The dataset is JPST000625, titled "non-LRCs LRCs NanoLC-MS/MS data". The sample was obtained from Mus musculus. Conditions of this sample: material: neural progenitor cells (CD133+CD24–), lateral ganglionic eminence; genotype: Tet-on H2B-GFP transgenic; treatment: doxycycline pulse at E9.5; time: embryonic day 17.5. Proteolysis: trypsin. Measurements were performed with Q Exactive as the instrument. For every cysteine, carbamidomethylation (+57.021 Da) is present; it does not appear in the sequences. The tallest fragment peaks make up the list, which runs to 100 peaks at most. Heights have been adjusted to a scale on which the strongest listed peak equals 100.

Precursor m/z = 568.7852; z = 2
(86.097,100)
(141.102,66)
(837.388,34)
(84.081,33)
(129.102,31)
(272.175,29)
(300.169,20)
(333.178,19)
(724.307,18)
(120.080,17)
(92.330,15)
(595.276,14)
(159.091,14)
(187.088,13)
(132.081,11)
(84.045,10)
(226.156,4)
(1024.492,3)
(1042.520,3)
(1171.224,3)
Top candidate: LWIEFDGEK
Certainty: 99%
Molecular formula: C54H77N11O16
Share of listed intensity explained: 74%
Protein: E3 ubiquitin-protein ligase NEDD4 (Nedd4, P46935)
Order not shown by the fragments: L1-W2, F5-D6, G7-K9
Peak assignments:
333.178: y3+ +GEK
595.276: y5+ +FD
724.307: y6+ +E
837.388: y7+ +I
300.169: b2+ +LW
129.102: y1-H2O+
272.175: a2+
84.045: imm E-H2O
84.081: imm K-NH3
86.097: imm L/I
120.080: imm F
159.091: imm W